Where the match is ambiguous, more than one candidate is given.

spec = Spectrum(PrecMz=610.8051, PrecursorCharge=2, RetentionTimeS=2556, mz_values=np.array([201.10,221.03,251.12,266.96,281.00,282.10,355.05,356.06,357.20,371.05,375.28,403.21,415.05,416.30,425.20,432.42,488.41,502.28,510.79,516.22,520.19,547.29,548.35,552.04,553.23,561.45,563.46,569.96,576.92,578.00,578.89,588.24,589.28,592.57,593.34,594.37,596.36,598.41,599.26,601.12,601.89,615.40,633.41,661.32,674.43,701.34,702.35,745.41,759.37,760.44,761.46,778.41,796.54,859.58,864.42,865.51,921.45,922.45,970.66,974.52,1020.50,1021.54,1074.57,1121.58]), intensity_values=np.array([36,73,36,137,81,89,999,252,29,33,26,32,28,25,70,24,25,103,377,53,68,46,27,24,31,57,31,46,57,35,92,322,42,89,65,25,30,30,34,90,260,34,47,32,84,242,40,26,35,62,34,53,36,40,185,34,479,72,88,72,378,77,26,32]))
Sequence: VTVGYIYM[Oxidation]MK (confidence 0.55); or VTVGYIYMM[Oxidation]K (confidence 0.45)
Precursor neutral mass: 1219.596 Da
What each peak is under the best match:
y7	921.45
y8	1020.50
y8²⁺	510.79
y4	588.24
precursor-H2O²⁺	601.89
y5	701.34
y6	864.42
b5-H2O	502.28
b3-H2O	282.10
y8 M+1	1021.54
y7 M+1	922.45
y3	425.20
b5	520.19
b7-H2O	778.41
b6	633.41
y4 M+1	589.28
y5 M+1	702.35
b7	796.54
b2	201.10
b6-H2O	615.40
y6 M+1	865.51
y9	1121.58
b4	357.20
b9	1074.57

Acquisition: Experimental condition: run type: fraction series; organism: Methanosaeta and Candidatus Velamenicoccus archaeovorus (enrichment culture); material: cells; medium: methanogenic medium with limonene as carbon source; extract: 10 000 S pellet (10kS cells); fraction: gel slice 01. Protease for the digest: trypsin. MS/MS on LTQ Orbitrap Velos, fragmentation by CID. Fragment m/z values are accurate only to about 0.5.